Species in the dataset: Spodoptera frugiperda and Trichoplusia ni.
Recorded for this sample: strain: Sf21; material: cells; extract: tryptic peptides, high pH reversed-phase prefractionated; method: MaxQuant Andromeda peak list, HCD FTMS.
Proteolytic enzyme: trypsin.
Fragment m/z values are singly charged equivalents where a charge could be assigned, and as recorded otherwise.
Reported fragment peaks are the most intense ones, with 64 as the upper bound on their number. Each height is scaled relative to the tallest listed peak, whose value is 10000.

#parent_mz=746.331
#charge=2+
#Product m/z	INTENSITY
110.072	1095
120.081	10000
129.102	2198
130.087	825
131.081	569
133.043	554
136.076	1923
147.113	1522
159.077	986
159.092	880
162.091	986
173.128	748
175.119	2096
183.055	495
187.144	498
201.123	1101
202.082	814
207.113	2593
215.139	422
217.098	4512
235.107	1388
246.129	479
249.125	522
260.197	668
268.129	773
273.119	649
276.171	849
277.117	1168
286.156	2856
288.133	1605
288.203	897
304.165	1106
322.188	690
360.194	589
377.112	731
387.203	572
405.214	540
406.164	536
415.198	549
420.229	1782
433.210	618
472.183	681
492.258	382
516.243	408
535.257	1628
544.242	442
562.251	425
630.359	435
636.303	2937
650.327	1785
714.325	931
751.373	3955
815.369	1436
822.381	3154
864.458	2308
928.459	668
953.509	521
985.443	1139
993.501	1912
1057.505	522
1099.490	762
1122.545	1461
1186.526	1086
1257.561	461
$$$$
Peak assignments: y1 +K at 147.113, y2 +I at 260.197, y3 +C(cam) at 420.229, y4 +D at 535.257, y5 +T at 636.303, y6 +W at 822.381, y7 +Y at 985.443, y8 +N at 1099.490, y9 +S at 1186.526, y10 +A at 1257.561, b2 +FS at 235.107, y1-H2O at 129.102, y1-NH3 at 130.087, b2-H2O at 217.098, b3-H2O at 288.133, a2 at 207.113, int(SA-CO) at 131.081, int(SA) at 159.077, int(SN) at 202.082, int(ASN) at 273.119, int(TDC(cam)) at 377.112, immonium F at 120.081, immonium C(cam) at 133.043, immonium Y at 136.076, immonium W at 159.092
Match: FSASNYWTDC(cam)IK 99%
Modified residues: carbamidomethylation on C10; Elemental formula: C67H94N16O21S; Intensity explained: 54%; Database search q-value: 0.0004; Precursor neutral mass: 1490.647 Da